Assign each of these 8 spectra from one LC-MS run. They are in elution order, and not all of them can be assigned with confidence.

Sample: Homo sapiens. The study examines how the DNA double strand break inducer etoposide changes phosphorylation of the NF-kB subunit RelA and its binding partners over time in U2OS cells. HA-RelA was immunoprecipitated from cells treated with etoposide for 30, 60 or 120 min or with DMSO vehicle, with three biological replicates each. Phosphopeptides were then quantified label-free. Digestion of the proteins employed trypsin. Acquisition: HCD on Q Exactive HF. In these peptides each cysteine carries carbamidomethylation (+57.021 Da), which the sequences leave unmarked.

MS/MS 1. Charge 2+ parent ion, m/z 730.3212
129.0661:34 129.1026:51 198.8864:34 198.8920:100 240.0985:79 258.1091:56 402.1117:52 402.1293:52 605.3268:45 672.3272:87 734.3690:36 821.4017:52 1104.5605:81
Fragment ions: y5 (605.33) | y6 (734.37) | y7 (821.40) | b2 (258.11) | y1-H2O (129.10) | y10-H3PO4 (1104.56) | b2-H2O (240.10)
Matches:
1) EQLS[Phospho]TSEENSKK 0.80
2) EQLST[Phospho]SEENSKK 0.10

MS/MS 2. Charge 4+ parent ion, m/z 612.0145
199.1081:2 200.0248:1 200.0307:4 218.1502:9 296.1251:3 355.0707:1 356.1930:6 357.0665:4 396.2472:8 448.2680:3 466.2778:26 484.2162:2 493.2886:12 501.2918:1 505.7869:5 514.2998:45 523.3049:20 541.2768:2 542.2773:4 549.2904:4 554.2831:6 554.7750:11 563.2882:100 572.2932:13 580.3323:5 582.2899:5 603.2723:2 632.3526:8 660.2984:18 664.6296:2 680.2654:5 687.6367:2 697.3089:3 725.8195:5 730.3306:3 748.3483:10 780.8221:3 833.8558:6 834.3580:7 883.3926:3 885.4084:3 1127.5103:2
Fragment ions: y2 (218.15) | y7 (748.35) | y8 (885.41) | y10 (1127.51) | y12²⁺ (697.31) | y13²⁺ (725.82) | y13³⁺ (484.22) | y15²⁺ (833.86) | y16²⁺ (883.39) | y18³⁺ (664.63) | b6 (680.27) | b14²⁺ (780.82) | b2-NH3 (199.11) | b4-H3PO4 (356.19) | b6-H3PO4 (582.29) | y15²⁺ iso1 (834.36)
Matches:
1) KSAS[Phospho]PEVSEGHENQHGQESEAK 0.80
2) KS[Phospho]ASPEVSEGHENQHGQESEAK 0.05

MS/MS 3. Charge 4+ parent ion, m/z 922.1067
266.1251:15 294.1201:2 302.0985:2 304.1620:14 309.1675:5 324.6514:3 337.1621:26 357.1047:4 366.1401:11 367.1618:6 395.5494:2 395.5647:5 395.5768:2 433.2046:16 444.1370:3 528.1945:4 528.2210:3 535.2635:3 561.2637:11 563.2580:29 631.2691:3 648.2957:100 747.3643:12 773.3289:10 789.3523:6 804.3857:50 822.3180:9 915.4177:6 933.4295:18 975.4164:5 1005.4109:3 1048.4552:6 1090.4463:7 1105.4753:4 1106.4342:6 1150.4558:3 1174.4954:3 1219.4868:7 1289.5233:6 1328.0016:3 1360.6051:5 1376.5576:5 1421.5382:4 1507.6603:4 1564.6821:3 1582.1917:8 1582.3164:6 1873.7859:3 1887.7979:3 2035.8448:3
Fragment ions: y2 (304.16) | y3 (433.20) | y4 (561.26) | y5 (648.30) | y5²⁺ (324.65) | y6 (747.36) | y7 (804.39) | y8 (933.43) | y9 (1048.46) | y10 (1105.48) | b3 (266.13) | b4 (337.16) | b6 (563.26) | b8 (789.35) | b10 (975.42) | b11 (1090.45) | b12 (1219.49) | b20²⁺ (1005.41) | b22²⁺ (1106.43) | y5-NH3 (631.27) | y8-H2O (915.42) | y11-H3PO4 (1174.50) | y12-H3PO4 (1289.52) | y13-H3PO4 (1376.56) | b27-H3PO4²⁺ (1328.00) | a4 (309.17) | a6 (535.26) | GED internal (302.10) | PEGED internal (528.19)
Matches:
1) AHGAPEPEGEDEKSGPCSSSSDSDS[Phospho]GDEGVSQEER 0.85
2) AHGAPEPEGEDEKSGPCSSSSDS[Phospho]DSGDEGVSQEER 0.15

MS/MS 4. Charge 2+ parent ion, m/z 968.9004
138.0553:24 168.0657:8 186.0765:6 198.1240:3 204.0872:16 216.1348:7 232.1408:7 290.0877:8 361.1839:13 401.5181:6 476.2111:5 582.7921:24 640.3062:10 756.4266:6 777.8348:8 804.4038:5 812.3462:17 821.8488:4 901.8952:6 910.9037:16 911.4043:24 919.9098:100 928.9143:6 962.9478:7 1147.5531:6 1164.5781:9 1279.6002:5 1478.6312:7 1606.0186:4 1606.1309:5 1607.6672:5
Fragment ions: y2 (232.14) | y3 (361.18) | y4 (476.21) | y10 (1164.58) | y10²⁺ (582.79) | y11 (1279.60) | y11²⁺ (640.31) | y13²⁺ (777.83) | b2 (216.13) | y10-NH3 (1147.55) | y14-H3PO4²⁺ (812.35) | b2-H2O (198.12) | b13-H3PO4 (1478.63) | b14-H3PO4 (1607.67) | p-H3PO4²⁺ (919.91)
Matches:
1) SKS[Phospho]CDDGLNTFRDEGR 0.90

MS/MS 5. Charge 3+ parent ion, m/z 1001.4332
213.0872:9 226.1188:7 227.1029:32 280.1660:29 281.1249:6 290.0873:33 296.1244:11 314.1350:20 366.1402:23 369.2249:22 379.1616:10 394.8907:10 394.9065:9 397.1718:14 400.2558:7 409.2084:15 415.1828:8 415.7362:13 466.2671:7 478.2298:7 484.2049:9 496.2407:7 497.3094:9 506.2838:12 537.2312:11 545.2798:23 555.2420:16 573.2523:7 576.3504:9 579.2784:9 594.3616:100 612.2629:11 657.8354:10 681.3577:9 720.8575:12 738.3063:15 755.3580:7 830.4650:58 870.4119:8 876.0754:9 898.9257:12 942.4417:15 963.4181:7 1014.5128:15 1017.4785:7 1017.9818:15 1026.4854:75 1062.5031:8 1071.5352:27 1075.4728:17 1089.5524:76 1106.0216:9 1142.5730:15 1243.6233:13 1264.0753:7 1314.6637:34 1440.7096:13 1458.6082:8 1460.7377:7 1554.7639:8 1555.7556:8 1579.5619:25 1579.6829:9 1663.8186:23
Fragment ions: y4 (400.26) | y5 (497.31) | y6 (594.36) | y10 (1089.55) | y10²⁺ (545.28) | y12 (1314.66) | y12²⁺ (657.84) | y21²⁺ (1075.47) | y10-H2O (1071.54) | y14-H3PO4 (1440.71) | y14-H3PO4²⁺ (720.86) | y17-H3PO4²⁺ (870.41) | y18-H3PO4²⁺ (898.93) | y19-H3PO4²⁺ (942.44) | y21-H3PO4²⁺ (1026.49) | y26-H3PO4²⁺ (1264.08) | b3-H3PO4 (280.17) | b4-H3PO4 (409.21) | b5-H3PO4 (496.24) | b8-H3PO4 (755.36) | PQ internal (226.12) | PE internal (227.10) | PES-H2O internal (296.12) | PES internal (314.14) | PEST internal (415.18) | PESTSA internal (573.25)
Matches:
1) S[Phospho]LPESTSAPASGPSDGS[Phospho]PQPCTHPPGPVK 0.80
2) SLPESTS[Phospho]APASGPSDGS[Phospho]PQPCTHPPGPVK 0.10

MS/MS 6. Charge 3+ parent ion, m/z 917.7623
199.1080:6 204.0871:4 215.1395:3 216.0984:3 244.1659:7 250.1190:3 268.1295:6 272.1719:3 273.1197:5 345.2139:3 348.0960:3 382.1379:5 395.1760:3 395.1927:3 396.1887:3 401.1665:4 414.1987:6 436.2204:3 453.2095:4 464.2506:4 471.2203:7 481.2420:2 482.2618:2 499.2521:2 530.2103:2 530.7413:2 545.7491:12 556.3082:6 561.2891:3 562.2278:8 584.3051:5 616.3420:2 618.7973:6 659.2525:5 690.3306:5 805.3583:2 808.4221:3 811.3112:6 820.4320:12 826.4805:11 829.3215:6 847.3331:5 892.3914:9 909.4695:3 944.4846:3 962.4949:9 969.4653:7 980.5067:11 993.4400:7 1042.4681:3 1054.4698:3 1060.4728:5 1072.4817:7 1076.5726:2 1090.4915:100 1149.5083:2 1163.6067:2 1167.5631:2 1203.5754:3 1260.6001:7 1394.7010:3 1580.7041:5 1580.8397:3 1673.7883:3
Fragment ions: y2 (244.17) | y3 (345.21) | y5 (561.29) | y6 (690.33) | y7 (805.36) | y8 (892.39) | y9 (993.44) | y10 (1090.49) | y10²⁺ (545.75) | y11 (1203.58) | y12 (1260.60) | y16 (1673.79) | b2 (215.14) | b3 (382.14) | y10-H2O (1072.48) | b5-H3PO4 (482.26) | b5-H2O (562.23) | b9-H3PO4 (808.42) | b10-H3PO4 (909.47) | b11-H3PO4 (980.51) | b11-H2O (1060.47) | PT internal (199.11) | SQ internal (216.10) | SQG internal (273.12) | PTSD internal (401.17) | PTSQ internal (414.20) | PTSQG internal (471.22) | PASATA internal (499.25) | PTSDE internal (530.21) | PTSQGI internal (584.31) | PTSDEE internal (659.25)
Matches:
1) TLS[Phospho]PTPASATAPTSQGIPTSDEESTPK 0.95

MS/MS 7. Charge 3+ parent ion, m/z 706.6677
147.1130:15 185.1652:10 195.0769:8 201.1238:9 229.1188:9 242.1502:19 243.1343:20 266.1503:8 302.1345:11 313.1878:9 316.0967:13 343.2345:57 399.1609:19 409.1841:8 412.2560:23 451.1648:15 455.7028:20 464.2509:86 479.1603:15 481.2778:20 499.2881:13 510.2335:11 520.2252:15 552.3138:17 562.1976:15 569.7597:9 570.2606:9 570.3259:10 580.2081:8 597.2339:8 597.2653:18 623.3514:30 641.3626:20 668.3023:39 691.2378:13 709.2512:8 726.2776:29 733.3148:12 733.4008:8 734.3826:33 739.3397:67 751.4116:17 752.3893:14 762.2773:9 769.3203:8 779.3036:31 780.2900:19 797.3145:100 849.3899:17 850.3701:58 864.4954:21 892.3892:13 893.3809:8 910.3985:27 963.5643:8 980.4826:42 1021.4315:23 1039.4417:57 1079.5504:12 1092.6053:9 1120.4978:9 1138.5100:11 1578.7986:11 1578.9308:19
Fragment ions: y1 (147.11) | y3 (343.23) | y4 (510.23) | y5 (597.27) | y6 (668.30) | y7 (739.34) | y9 (980.48) | y10 (1079.55) | b5 (597.23) | b6 (726.28) | b7 (797.31) | b8 (910.40) | b9 (1039.44) | b10 (1138.51) | y4-H3PO4 (412.26) | y5-H3PO4 (499.29) | y6-H3PO4 (570.33) | y7-H3PO4 (641.36) | y8-H2O (849.39) | y8-NH3 (850.37) | b3-NH3 (316.10) | b4-NH3 (479.16) | b5-NH3 (580.21) | b6-NH3 (709.25) | b7-CH4SO (733.31) | b7-H2O (779.30) | b7-NH3 (780.29) | b8-H2O (892.39) | b9-H2O (1021.43) | b10-H2O (1120.50) | a7 (769.32) | EV-CO internal (201.12) | EV internal (229.12) | IQ internal (242.15) | IE internal (243.13) | TEA internal (302.13) | IQA internal (313.19)
Matches:
1) QM[Oxidation]GYTEAIEVIQAASS[Phospho]PVK 0.99

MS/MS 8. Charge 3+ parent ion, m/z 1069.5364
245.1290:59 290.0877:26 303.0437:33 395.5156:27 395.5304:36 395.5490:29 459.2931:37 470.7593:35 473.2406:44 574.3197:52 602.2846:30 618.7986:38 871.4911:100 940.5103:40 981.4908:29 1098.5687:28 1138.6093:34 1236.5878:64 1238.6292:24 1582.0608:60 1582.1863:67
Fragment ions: y4 (459.29) | y5 (574.32) | y8 (871.49) | y11 (1236.59) | y11²⁺ (618.80) | b11 (1098.57) | y9-H3PO4 (940.51) | y9-H3PO4²⁺ (470.76) | y11-H3PO4 (1138.61) | b13-H2O (1238.63) | PF internal (245.13) | PFID internal (473.24) | PFIDE internal (602.28)
Matches:
1) VAPLATTEDSLASIPFIDEPTS[Phospho]PSIDLQAK 0.60